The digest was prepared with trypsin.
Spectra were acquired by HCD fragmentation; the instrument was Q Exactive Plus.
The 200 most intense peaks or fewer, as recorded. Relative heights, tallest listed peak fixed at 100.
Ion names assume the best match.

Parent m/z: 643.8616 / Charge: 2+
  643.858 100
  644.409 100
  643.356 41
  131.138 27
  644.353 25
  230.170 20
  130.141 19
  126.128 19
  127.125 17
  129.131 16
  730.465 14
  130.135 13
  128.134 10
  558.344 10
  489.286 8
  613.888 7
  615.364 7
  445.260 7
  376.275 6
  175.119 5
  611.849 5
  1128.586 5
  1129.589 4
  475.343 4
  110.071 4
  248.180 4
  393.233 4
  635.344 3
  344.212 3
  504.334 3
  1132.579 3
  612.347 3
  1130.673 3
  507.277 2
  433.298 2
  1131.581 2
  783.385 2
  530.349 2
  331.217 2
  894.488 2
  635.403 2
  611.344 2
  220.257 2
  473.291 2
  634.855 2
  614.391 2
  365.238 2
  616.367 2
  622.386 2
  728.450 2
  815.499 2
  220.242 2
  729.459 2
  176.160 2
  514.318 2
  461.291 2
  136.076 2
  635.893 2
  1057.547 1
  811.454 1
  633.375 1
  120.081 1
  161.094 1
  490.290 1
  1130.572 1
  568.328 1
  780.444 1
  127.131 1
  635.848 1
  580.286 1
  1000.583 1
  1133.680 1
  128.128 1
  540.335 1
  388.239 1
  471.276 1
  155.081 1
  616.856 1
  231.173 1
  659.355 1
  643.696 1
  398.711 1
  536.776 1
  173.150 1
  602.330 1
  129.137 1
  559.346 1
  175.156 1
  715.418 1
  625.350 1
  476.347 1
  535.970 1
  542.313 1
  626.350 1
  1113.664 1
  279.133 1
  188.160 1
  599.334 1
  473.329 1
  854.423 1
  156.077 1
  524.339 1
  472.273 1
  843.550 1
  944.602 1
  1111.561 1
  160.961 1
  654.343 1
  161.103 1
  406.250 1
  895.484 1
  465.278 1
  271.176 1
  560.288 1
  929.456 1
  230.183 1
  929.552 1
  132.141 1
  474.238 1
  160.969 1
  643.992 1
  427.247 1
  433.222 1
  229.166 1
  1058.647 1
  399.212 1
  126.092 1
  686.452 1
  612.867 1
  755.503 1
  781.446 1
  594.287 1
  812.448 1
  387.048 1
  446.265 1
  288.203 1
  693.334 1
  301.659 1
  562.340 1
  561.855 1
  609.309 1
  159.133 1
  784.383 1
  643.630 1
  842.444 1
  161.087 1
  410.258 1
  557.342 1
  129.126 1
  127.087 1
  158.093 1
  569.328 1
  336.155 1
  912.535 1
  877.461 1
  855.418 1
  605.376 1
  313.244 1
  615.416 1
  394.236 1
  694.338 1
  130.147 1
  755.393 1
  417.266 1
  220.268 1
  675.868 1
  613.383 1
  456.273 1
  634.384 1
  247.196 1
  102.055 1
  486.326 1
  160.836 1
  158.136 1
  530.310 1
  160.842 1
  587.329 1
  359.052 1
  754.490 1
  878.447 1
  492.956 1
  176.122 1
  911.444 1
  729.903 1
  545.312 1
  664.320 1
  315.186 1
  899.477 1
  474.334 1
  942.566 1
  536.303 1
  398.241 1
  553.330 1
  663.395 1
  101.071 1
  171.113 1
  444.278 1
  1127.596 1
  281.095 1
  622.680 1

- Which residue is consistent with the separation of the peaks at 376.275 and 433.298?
  That is a gap of 57.023, so it matches glycine (G) (residue mass 57.021).

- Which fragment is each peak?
  376.28 y1 +K(tmt), 433.30 y2 +G, 504.33 y3 +A, 331.22 b1 +(tmt)-T, 783.39 b5, 854.42 b6 +A, 911.44 b7 +G, 486.33 y3-H2O, 558.34 y4-NH3, 755.39 a5, 634.86 p-H2O 2+, 635.34 p-NH3 2+, 643.86 p 2+, 136.08 imm Y, 230.17 cleaved tag, 126.13 tag reporter, 127.13 tag reporter, 127.13 tag reporter, 128.13 tag reporter, 128.13 tag reporter, 129.13 tag reporter, 129.13 tag reporter, 129.14 tag reporter, 130.14 tag reporter, 130.14 tag reporter, 130.15 tag reporter, 131.14 tag reporter, 132.14 tag reporter isotope, 231.17 cleaved tag isotope, 559.35 y4-NH3 isotope, 635.85 p-NH3 2+ isotope, 784.38 b5 isotope

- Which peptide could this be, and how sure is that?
  (tmt)-TSMYAAGK(tmt)
Reliability: 90%
Probably mixed in: (tmt)-NTIPGTVK(tmt)/2 at m/z 644.41, with 445.26 b2, 475.34 y2, 730.47 y5, 843.55 y6, 912.54 b7, 944.60 y7